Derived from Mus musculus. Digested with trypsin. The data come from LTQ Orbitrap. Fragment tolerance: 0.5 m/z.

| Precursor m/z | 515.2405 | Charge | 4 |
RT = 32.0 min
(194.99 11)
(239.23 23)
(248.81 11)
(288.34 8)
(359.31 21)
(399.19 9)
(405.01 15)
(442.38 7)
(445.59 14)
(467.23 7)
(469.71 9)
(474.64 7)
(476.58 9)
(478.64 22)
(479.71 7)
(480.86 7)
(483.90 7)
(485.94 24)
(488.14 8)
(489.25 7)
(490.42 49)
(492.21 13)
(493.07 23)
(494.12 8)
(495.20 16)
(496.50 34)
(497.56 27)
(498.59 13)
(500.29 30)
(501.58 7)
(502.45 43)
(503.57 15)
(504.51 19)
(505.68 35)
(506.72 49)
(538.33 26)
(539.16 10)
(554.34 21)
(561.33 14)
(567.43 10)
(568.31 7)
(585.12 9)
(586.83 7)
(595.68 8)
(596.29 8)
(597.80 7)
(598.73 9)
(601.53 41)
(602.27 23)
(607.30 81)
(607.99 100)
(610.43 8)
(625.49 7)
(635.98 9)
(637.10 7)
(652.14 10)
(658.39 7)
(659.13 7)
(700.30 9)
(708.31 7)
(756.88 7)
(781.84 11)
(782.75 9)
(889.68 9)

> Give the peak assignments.
m/z 607.30: y10²⁺
m/z 496.50: y4
m/z 538.33: y9²⁺
m/z 239.23: b2
m/z 359.31: y3
m/z 554.34: y13³⁺
m/z 495.20: y8²⁺
m/z 445.59: y7²⁺
m/z 492.21: b7²⁺
m/z 781.84: b12²⁺
m/z 248.81: y4²⁺
m/z 889.68: y7
m/z 700.30: y11²⁺
m/z 399.19: b3
m/z 635.98: b10²⁺
m/z 288.34: y2
m/z 467.23: y11³⁺
m/z 625.49: y5
m/z 756.88: y12²⁺

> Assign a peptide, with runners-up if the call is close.
THC[Carbamidomethyl]FNWHSVTYEHALR [0.99]

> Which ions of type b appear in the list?
b2, b3, b7, b10 and b12.

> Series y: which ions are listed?
y2, y3, y4, y5, y7, y8, y9, y10, y11, y12 and y13.